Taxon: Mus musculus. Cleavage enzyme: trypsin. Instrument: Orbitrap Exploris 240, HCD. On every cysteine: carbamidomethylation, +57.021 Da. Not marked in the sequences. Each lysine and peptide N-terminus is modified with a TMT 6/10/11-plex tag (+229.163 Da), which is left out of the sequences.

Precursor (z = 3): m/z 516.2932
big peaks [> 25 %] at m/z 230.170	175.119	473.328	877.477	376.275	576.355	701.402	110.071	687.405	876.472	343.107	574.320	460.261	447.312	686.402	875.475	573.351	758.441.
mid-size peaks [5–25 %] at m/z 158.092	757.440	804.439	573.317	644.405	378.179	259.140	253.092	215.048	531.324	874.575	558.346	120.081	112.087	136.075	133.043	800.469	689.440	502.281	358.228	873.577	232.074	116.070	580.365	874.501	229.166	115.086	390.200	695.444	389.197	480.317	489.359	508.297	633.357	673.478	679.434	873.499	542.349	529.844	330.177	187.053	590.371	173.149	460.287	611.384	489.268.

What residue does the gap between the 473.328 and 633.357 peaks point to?
The interval measures 160.029 and matches cysteine (C) with carbamidomethylation, residue mass 160.031.

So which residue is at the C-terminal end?
It is lysine (K).

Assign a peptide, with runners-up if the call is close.
  TEIQVNCPK (99%)

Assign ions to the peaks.
imm C(cam) = 133.04, cleaved tag = 230.17, y1 = 376.28, b2 = 460.26, y2 = 473.33, y3 = 633.36, b4 = 701.40, b5 = 800.47